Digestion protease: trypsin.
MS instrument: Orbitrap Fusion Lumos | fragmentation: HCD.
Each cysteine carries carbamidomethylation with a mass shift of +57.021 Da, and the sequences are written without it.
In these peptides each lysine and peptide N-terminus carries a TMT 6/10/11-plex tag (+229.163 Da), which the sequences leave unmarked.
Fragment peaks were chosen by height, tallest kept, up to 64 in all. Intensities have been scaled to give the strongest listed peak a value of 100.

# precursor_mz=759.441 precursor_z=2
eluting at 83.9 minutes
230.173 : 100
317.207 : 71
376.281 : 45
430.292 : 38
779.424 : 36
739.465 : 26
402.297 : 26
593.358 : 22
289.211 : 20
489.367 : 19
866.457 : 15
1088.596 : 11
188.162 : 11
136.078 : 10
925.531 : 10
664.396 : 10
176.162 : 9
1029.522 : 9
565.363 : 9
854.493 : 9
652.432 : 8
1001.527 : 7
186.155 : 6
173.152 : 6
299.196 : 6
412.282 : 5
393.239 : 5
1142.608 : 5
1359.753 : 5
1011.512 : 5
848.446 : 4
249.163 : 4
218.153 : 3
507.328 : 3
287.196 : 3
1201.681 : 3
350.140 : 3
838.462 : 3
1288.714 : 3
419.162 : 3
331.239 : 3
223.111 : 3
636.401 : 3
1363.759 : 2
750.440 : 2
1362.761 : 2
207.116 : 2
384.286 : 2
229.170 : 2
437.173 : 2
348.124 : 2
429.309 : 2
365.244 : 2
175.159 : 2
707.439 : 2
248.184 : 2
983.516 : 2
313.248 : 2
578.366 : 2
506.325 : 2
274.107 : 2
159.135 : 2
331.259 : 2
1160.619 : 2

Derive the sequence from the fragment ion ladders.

At charge 2+, a precursor m/z of 759.441 gives a neutral mass of 1516.867 Da.

y ladder from the C-terminus, baseline water + proton = 19.018:
y1 376.281: +357.263 = K(+229.16)
y2 489.367: +113.086 = L/I
y3 652.432: +163.065 = Y
y4 739.465: +87.033 = S
y5 854.493: +115.028 = D
y6 925.531: +71.038 = A
y7 1088.596: +163.065 = Y
y8 1201.681: +113.085 = L/I
What remains between the final y ion and the whole peptide (MH+)? 316.19 = S with the terminal +229.16

Here is the b series, read from the N-terminus and starting from a proton (1.007):
b1 317.207: +316.200 = S with the terminal +229.16
b2 430.292: +113.085 = L/I
b3 593.358: +163.066 = Y
b4 664.396: +71.038 = A
b5 779.424: +115.028 = D
b6 866.457: +87.033 = S
b7 1029.522: +163.065 = Y
b8 1142.608: +113.086 = L/I
From the last b ion to the whole peptide (MH+, less water): 357.26 = K(+229.16)

SIYADSYLK matches; calculated mass 1516.854 Da. The ladders do not distinguish L from I.

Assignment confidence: very high, 99%
Fragment assignments: {"136.078": "immonium Y", "230.173": "tag ion", "274.107": "int ADS", "289.211": "a1", "317.207": "b1", "350.140": "int YAD", "376.281": "y1", "402.297": "a2", "412.282": "b2-H2O", "430.292": "b2", "437.173": "int YADS", "489.367": "y2", "565.363": "a3", "593.358": "b3", "636.401": "a4", "652.432": "y3", "664.396": "b4", "739.465": "y4", "750.440": "p-H2O²⁺", "779.424": "b5", "838.462": "a6", "848.446": "b6-H2O", "854.493": "y5", "866.457": "b6", "925.531": "y6", "1001.527": "a7", "1011.512": "b7-H2O", "1029.522": "b7", "1088.596": "y7", "1142.608": "b8", "1201.681": "y8"}